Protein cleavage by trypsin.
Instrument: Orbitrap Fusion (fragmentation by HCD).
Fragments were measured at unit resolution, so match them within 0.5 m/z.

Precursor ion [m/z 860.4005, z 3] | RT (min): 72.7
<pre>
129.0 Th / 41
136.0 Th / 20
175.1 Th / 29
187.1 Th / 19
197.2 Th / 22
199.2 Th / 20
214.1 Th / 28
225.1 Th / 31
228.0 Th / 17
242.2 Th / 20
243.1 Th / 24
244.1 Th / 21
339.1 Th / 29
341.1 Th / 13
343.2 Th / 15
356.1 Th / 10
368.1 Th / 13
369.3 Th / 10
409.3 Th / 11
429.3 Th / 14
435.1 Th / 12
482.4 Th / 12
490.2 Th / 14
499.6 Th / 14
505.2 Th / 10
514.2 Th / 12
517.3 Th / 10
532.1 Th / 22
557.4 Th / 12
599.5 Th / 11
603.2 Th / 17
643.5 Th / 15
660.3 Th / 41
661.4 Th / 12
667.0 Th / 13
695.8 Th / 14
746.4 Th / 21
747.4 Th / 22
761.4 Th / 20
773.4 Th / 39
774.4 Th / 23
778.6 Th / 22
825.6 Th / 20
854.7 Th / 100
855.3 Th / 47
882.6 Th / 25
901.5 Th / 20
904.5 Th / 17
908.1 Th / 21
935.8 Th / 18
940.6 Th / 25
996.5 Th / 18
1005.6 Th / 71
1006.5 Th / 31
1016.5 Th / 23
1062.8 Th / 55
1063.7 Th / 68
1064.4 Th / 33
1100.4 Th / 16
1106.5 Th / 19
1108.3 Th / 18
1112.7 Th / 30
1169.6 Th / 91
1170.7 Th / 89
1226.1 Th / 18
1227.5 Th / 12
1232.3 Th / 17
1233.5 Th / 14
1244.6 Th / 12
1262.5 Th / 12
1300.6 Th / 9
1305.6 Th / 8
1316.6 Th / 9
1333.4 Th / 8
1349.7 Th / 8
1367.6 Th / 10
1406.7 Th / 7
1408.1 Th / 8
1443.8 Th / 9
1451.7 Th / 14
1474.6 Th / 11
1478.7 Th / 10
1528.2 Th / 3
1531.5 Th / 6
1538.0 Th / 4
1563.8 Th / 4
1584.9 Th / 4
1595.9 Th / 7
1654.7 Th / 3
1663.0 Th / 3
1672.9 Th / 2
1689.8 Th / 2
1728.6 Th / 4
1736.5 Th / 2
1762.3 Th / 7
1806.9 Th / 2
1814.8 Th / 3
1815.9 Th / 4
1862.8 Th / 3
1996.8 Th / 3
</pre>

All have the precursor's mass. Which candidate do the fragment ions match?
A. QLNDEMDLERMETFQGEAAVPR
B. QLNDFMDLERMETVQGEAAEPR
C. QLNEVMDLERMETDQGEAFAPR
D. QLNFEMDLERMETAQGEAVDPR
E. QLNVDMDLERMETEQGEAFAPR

Answer: E, QLNVDMDLERMETEQGEAFAPR.

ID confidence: 99%
Labelled peaks:
175.1 → y1
214.1 → a2
225.1 → b2-NH3
242.2 → b2
339.1 → b3-NH3
343.2 → y3
356.1 → b3
490.2 → y4
747.4 → y7
761.4 → y13++
854.7 → parent-H2O+++
882.6 → y15++
901.5 → a8
908.1 → b15-H2O++
996.5 → y17-H2O++
1005.6 → y17++
1062.8 → y18++
1112.7 → y19++
1169.6 → y20++
1226.1 → y21++
1474.6 → b12
1814.8 → b15-H2O
1815.9 → b15-NH3